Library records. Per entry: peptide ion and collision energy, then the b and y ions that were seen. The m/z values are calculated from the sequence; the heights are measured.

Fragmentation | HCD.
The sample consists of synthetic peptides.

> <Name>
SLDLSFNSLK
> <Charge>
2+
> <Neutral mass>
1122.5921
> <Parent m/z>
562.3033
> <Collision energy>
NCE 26
Peak m/z	Int.	annotation
147.113	0.02	y1
201.123	0.37	b2
260.197	0.01	y2
316.150	0.37	b3
347.229	0.03	y3
404.732	0.01	y7++
429.234	0.04	b4
461.272	0.03	y4
462.245	0.01	y8++
516.266	0.02	b5
518.787	0.02	y9++
608.340	0.13	y5
663.335	0.01	b6
695.372	0.43	y6
777.378	0.01	b7
808.456	0.23	y7
864.410	0.01	b8
923.483	1.00	y8
1036.567	0.01	y9

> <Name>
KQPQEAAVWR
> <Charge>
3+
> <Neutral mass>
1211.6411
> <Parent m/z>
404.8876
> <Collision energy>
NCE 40
Peak m/z	Int.	annotation
175.119	1.00	y1
230.637	0.01	y3++
241.640	0.04	b4++
257.161	0.27	b2
354.214	0.09	b3
361.198	0.89	y2
460.267	0.66	y3
482.272	0.19	b4
531.304	0.90	y4
602.341	0.37	y5
611.315	0.16	b5
682.352	0.03	b6
731.383	0.12	y6
753.389	0.01	b7
859.442	0.01	y7

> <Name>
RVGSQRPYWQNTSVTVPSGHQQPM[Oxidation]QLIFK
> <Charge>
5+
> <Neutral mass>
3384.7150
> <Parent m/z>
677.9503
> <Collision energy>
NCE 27
Peak m/z	Int.	annotation
147.113	0.06	y1
294.181	0.09	y2
342.699	0.02	b6++
377.533	0.02	b9+++
407.265	0.02	y3
420.220	0.02	b10+++
446.752	0.02	y7++
458.234	0.04	b11+++
472.757	0.06	b8++
491.916	0.09	b12+++
509.598	0.25	y13+++
520.349	0.02	y4
542.620	0.02	y14+++
553.950	0.02	b14+++
565.796	0.10	b9++
574.810	0.03	y9++
587.632	0.08	b15+++
629.826	0.23	b10++
638.336	0.03	y17+++
643.340	0.02	y10++
671.850	0.03	y11++
686.847	0.15	b11++
715.366	0.06	y12++
737.371	0.13	b12++
763.893	1.00	y13++
780.887	0.28	b13++
813.427	0.08	y14++
830.421	0.18	b14++
863.951	0.22	y15++
880.945	0.17	b15++
892.496	0.05	y7
913.485	0.05	y16++
930.479	0.05	b16++

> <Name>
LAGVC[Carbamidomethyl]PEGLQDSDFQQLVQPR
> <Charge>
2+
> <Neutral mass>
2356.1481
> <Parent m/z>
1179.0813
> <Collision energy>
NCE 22
Peak m/z	Int.	annotation
272.172	0.67	y2
400.230	0.70	y3
499.299	0.14	y4
501.249	0.19	b5
612.383	0.13	y5
897.450	0.14	b9
928.961	0.75	y16++
1008.976	1.00	y17++
1087.021	0.44	y19++
1140.535	0.14	b11
1217.627	0.10	y10
1460.713	0.17	y12
1856.914	0.45	y16
1957.932	0.38	b18

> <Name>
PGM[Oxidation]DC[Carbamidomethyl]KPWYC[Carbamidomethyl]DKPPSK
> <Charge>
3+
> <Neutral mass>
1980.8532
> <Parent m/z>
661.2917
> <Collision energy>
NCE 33
Peak m/z	Int.	annotation
147.113	0.15	y1
155.081	0.26	b2
234.145	0.08	y2
302.117	0.14	b3
331.198	0.22	y3
353.138	0.16	b6++
401.665	0.04	b7++
416.205	0.06	y7++
417.144	0.22	b4
428.250	1.00	y4
494.704	0.07	b8++
497.737	0.05	y8++
556.345	0.34	y5
576.236	0.04	b9++
577.174	0.07	b5
590.776	0.02	y9++
639.303	0.21	y10++
671.372	0.13	y6
703.350	0.05	y11++
705.269	0.13	b6
713.765	0.05	b11++
777.812	0.06	b12++
783.366	0.17	y12++
826.339	0.04	b13++
831.403	0.28	y7
840.879	0.08	y13++
914.397	0.04	y14++
942.908	0.19	y15++
994.466	0.23	y8
1180.546	0.07	y9
1277.598	0.25	y10

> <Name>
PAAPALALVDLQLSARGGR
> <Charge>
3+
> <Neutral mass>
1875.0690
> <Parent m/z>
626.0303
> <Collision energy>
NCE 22
Peak m/z	Int.	annotation
169.097	0.28	b2
175.119	0.01	y1
240.134	0.48	b3
337.187	0.01	b4
479.283	0.03	y9++
521.308	0.04	b6
586.331	0.04	y11++
592.345	0.02	b7
642.873	0.07	y12++
678.391	0.12	y13++
734.933	0.06	y14++
770.452	0.04	y15++
818.978	1.00	y16++
854.497	0.40	y17++
890.015	0.15	y18++

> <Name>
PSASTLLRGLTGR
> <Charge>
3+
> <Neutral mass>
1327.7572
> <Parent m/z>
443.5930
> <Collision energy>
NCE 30
Peak m/z	Int.	annotation
175.119	0.03	y1
185.092	0.04	b2
232.140	0.01	y2
256.129	0.01	b3
330.201	0.01	y6++
333.188	0.01	y3
386.743	0.01	y7++
413.743	0.01	b8++
443.285	0.03	y8++
446.272	0.01	y4
493.809	0.03	y9++
503.294	0.03	y5
537.325	0.14	y10++
557.293	0.01	b6
572.844	0.33	y11++
577.830	0.01	b12++
616.359	1.00	y12++

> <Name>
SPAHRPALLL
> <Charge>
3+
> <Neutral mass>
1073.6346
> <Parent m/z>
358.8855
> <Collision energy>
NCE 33
Peak m/z	Int.	annotation
132.102	0.89	y1
185.092	0.27	b2
245.186	0.05	y2
256.129	0.06	b3
275.148	0.10	b5++
323.675	0.12	b6++
359.193	1.00	b7++
393.188	0.03	b4
415.735	0.26	b8++
472.277	0.03	b9++
549.289	0.22	b5
717.379	0.51	b7
830.463	0.54	b8

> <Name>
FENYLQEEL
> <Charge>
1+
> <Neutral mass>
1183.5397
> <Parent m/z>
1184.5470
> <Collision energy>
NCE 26
Peak m/z	Int.	annotation
261.145	0.07	y2
277.118	0.21	b2
390.187	0.14	y3
518.246	0.72	y4
554.225	1.00	b4
631.330	0.33	y5
667.309	0.98	b5
795.367	0.87	b6
908.436	0.12	y7
924.410	0.96	b7
1053.452	0.76	b8

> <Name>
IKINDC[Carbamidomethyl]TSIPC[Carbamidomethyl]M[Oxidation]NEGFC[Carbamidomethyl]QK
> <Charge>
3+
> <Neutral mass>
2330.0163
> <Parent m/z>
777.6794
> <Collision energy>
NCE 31
Peak m/z	Int.	annotation
147.113	0.15	y1
242.186	0.06	b2
275.171	0.11	y2
355.270	0.04	b3
435.202	0.21	y3
582.270	0.10	y4
584.340	0.07	b5
595.225	0.11	y9++
639.292	0.39	y5
643.752	1.00	y10++
700.294	0.03	y11++
744.371	0.04	b6
768.334	0.14	y6
845.419	0.07	b7
882.377	0.19	y7
932.451	0.37	b8
1029.413	0.14	y8
1045.535	0.37	b9
1189.443	0.09	y9
1286.496	0.35	y10

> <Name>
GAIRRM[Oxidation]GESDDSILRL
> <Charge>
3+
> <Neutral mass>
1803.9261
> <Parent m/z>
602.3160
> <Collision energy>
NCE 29
Peak m/z	Int.	annotation
129.066	0.11	b2
132.102	0.46	y1
277.680	0.12	b5++
288.203	0.29	y2
401.287	0.31	y3
444.229	0.11	b8++
514.371	0.11	y4
545.259	0.58	b10++
601.403	1.00	y5
646.288	0.20	b12++
702.830	0.34	b13++
716.430	0.62	y6
759.372	0.11	b14++
831.457	0.17	y7
837.423	0.16	b15++
918.489	0.34	y8

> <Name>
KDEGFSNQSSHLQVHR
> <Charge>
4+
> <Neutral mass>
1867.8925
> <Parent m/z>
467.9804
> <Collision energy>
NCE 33
Peak m/z	Int.	annotation
175.119	0.54	y1
206.127	0.05	y3++
244.129	0.38	b2
312.178	0.48	y2
326.698	0.08	y5++
332.650	0.09	b6++
373.172	0.15	b3
395.228	0.66	y6++
411.246	0.45	y3
430.193	0.66	b4
438.744	0.48	y7++
482.260	1.00	y8++
539.305	0.67	y4
546.289	0.21	y9++
577.262	0.76	b5
603.310	0.30	y10++
646.826	0.16	y11++
652.389	0.64	y5
664.294	0.27	b6
789.448	0.13	y6
876.480	0.12	y7